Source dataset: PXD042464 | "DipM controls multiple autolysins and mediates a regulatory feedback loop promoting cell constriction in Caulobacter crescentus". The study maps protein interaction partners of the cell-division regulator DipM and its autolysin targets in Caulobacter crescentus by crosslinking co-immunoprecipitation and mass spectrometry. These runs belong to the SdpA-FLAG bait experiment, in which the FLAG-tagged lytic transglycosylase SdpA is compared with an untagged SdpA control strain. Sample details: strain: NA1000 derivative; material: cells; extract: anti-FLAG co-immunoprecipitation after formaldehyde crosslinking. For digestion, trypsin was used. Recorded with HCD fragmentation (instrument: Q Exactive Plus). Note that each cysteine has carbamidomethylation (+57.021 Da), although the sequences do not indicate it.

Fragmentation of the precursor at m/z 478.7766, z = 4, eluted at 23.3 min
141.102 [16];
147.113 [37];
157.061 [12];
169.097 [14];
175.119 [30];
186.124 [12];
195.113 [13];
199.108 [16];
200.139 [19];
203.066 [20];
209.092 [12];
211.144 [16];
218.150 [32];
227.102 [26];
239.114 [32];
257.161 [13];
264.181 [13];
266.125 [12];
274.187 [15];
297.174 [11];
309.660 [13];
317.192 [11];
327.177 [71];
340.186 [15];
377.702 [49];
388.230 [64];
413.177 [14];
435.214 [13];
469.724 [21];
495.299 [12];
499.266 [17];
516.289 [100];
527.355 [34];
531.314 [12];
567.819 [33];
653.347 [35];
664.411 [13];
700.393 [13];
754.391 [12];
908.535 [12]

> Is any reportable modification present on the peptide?
Modifications to report: none.

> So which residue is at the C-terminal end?
Lysine, i.e. K.

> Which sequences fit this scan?
KAGKQPPAPEIMHPLVAK - confident

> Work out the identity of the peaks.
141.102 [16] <unassigned>;
147.113 [37] <y1>;
157.061 [12] <unassigned>;
169.097 [14] <unassigned>;
175.119 [30] <unassigned>;
186.124 [12] <unassigned>;
195.113 [13] <unassigned>;
199.108 [16] <unassigned>;
200.139 [19] <b2>;
203.066 [20] <unassigned>;
209.092 [12] <unassigned>;
211.144 [16] <unassigned>;
218.150 [32] <y2>;
227.102 [26] <unassigned>;
239.114 [32] <unassigned>;
257.161 [13] <b3>;
264.181 [13] <y5^2>;
266.125 [12] <unassigned>;
274.187 [15] <unassigned>;
297.174 [11] <b6-17^2>;
309.660 [13] <unassigned>;
317.192 [11] <unassigned>;
327.177 [71] <unassigned>;
340.186 [15] <internal PEI>;
377.702 [49] <unassigned>;
388.230 [64] <unassigned>;
413.177 [14] <unassigned>;
435.214 [13] <unassigned>;
469.724 [21] <unassigned>;
495.299 [12] <b5-18>;
499.266 [17] <unassigned>;
516.289 [100] <unassigned>;
527.355 [34] <y5>;
531.314 [12] <unassigned>;
567.819 [33] <y10^2>;
653.347 [35] <unassigned>;
664.411 [13] <y6>;
700.393 [13] <y13^2>;
754.391 [12] <unassigned>;
908.535 [12] <y8>